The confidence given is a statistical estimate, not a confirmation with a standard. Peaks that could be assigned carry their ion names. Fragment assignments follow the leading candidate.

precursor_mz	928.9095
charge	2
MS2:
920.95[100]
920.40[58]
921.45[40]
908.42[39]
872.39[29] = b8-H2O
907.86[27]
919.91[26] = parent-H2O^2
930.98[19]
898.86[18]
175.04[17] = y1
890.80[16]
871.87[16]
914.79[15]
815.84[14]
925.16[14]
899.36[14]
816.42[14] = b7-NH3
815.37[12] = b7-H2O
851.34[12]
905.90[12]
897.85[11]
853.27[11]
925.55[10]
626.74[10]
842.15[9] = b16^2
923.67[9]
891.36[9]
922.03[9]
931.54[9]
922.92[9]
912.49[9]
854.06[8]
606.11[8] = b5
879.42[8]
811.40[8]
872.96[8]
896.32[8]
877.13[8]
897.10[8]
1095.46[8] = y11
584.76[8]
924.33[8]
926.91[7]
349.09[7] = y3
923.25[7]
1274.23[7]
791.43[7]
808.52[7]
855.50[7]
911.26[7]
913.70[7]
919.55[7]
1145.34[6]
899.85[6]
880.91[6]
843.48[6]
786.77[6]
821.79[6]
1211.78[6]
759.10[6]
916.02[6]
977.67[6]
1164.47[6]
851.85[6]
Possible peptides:
  SHHEDRAGHGHSAESSR (prob. 0.90)
PTMs: none
Elemental formula: C72H109N31O28
Monoisotopic mass: 1855.8058 Da
Error: -0.7 ppm
Bonds covered: 4 of 16
Source protein: Filaggrin (FLG, P20930)
Neutral mass: 1855.804 Da

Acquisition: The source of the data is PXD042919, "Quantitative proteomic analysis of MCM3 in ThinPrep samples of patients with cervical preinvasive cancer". The sample derives from Homo sapiens. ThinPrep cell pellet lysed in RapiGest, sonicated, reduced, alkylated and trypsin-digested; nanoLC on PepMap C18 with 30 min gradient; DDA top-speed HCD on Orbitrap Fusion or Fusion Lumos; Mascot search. The sample: material: cervical cytology cells (ThinPrep liquid-based sample); method: Orbitrap Fusion, DDA. Digestion enzyme: trypsin. Low-resolution MS/MS; allow 0.5 m/z on fragment masses.